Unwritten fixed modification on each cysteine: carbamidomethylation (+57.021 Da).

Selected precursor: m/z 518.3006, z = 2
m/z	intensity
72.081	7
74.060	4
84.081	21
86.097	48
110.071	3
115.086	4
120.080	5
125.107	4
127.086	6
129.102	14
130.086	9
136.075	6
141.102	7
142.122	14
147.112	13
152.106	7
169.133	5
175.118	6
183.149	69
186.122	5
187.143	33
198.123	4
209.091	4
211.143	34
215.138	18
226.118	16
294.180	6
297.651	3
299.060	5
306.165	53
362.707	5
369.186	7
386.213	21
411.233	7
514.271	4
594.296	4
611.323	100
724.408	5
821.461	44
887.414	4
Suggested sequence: LTPLPQPNR (very strong)
Mods: none | Molecular formula: C46H78N14O13 | Calculated mass: 1034.5873 Da | Precursor mass error: -0.6 ppm | Bonds covered: 6 of 8 | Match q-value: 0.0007 | Observed mass: 1034.587 Da | Cleavage: one end was not made by the enzyme | Order not fixed by the main ion series: L1-T2, P7-N8
Labelled peaks: y1 (175.12) | y3 (386.21) | y4 (514.27) | y5 (611.32) | y5(2+) (306.17) | y6 (724.41) | y6(2+) (362.71) | y7 (821.46) | y7(2+) (411.23) | b2 (215.14) | y3-17 (369.19) | y5-17 (594.30) | y5-17(2+) (297.65) | b3-18 (294.18) | a2 (187.14) | internal-PL-28 (183.15) | internal-PQ-28 (198.12) | internal-PL (211.14) | internal-PQ (226.12) | T immonium (74.06) | L/I immonium (86.10)

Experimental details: Experimental condition: material: liver. The digesting enzyme was trypsin. Fragmentation method: HCD.